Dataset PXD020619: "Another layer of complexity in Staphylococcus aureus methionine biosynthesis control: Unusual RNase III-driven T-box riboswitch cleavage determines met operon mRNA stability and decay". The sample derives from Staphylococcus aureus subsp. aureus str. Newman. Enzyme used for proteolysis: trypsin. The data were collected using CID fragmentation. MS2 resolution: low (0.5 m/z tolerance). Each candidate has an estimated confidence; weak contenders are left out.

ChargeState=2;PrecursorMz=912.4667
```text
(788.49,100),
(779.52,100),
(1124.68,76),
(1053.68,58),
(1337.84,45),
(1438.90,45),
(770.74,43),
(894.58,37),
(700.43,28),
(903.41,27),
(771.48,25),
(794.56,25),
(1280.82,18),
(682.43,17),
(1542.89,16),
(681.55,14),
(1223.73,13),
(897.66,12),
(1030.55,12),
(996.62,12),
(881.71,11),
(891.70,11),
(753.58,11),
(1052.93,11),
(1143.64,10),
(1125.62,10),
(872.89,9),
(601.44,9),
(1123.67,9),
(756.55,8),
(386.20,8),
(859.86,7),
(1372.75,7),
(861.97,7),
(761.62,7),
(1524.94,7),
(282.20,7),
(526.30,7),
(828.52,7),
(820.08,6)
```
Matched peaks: y2 282.20, y6 681.55, y7 794.56, y9 996.62, y10 1053.68, y11 1124.68, y12 1223.73, y13 1280.82, y14 1337.84, y15 1438.90, y16²⁺ 788.49, y17²⁺ 861.97, b3 386.20, b6 601.44, b7 700.43, b8 771.48, b9 828.52, b11 1030.55, b12 1143.64, b14 1372.75, b16 1542.89, y16-H2O²⁺ 779.52, b5-H2O 526.30, b7-H2O 682.43, b8-H2O 753.58, b10-H2O 897.66, b16-H2O 1524.94, precursor-H2O²⁺ 903.41
Suggested sequence: TFHTGGVAGSDITQGLPR(+10) (99%)
Modified residues: a heavy SILAC label on R18 | Elemental formula: C72[13C]6H124N20[15N]4O26 | Calculated monoisotopic mass: 1822.9201 Da | Explained intensity: 81% | Cleavages seen: 13 of 17